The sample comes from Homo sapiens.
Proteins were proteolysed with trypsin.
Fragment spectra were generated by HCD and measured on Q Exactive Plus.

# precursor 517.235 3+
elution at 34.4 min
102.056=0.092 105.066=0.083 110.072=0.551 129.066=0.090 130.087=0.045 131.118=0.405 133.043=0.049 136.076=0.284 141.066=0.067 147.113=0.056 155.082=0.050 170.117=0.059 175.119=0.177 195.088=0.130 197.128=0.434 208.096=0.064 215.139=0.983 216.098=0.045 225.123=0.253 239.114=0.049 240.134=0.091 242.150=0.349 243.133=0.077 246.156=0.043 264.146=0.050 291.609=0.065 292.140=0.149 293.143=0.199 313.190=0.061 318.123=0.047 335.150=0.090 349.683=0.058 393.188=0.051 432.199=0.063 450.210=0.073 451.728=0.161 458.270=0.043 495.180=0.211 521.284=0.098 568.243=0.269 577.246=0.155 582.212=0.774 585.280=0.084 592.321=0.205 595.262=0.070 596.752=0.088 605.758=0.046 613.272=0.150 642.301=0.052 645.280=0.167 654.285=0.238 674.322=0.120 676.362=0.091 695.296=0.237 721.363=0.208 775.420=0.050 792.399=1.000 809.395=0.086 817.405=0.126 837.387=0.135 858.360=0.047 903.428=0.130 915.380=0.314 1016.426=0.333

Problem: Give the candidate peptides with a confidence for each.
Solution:
  ELPGHTGYLSC(+57.02)C(+57.02)R - 99%

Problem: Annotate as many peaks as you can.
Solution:
175.119,y1
335.150,y2
495.180,y3
582.212,y4
291.609,y4^2
695.296,y5
858.360,y6
915.380,y7
1016.426,y8
577.246,y9^2
605.758,y10^2
654.285,y11^2
243.133,b2
318.123,y2-NH3
568.243,y9-H2O^2
596.752,y10-H2O^2
645.280,y11-H2O^2
225.123,b2-H2O
674.322,b7-H2O
837.387,b8-H2O
102.056,a1
215.139,a2
155.082,internal PG
195.088,internal GH
239.114,internal HT
292.140,internal PGH
393.188,internal PGHT
450.210,internal PGHTG
613.272,internal PGHTGY
110.072,Imm-H
133.043,Imm-C(cam)
136.076,Imm-Y
Likely also present: LQAEAFQAR [z=2] - b2 242.150, y2 246.156, b3 313.190, y4 521.284, y5 592.321, y6 721.363, y7 792.399